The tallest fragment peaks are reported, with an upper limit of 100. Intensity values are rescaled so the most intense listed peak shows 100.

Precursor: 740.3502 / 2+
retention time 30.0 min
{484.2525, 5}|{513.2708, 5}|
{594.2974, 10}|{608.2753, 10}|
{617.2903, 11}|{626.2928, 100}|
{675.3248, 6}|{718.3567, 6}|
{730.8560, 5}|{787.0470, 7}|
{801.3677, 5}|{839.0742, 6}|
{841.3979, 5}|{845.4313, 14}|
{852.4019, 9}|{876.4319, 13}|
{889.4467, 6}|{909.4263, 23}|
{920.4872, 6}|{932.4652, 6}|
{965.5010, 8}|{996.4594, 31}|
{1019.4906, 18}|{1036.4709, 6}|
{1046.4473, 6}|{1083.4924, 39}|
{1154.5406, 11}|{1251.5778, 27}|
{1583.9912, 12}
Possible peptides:
1. DLPASSGIMQTM(ox)GR - moderate
2. DLPASSGIM(ox)QTMGR - very weak
Same sequence; the site is what is uncertain.
Ions assigned (top candidate): 594.2974 is y12-CH4SO²⁺, 608.2753 is y5, 617.2903 is y12-H2O²⁺, 626.2928 is y12²⁺, 675.3248 is y6-CH4SO, 845.4313 is y8-CH4SO, 852.4019 is y7, 909.4263 is y8, 932.4652 is y9-CH4SO, 996.4594 is y9, 1019.4906 is y10-CH4SO, 1083.4924 is y10, 1154.5406 is y11, 1251.5778 is y12

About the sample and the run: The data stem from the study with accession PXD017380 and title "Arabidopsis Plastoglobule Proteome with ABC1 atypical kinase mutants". Taxonomy: Arabidopsis thaliana. Conditions of this sample: strain: Col-0; time: 2.5 weeks growth; medium: soil, 16 hour photoperiod. Protease used: trypsin. Note that the instrument was Q Exactive.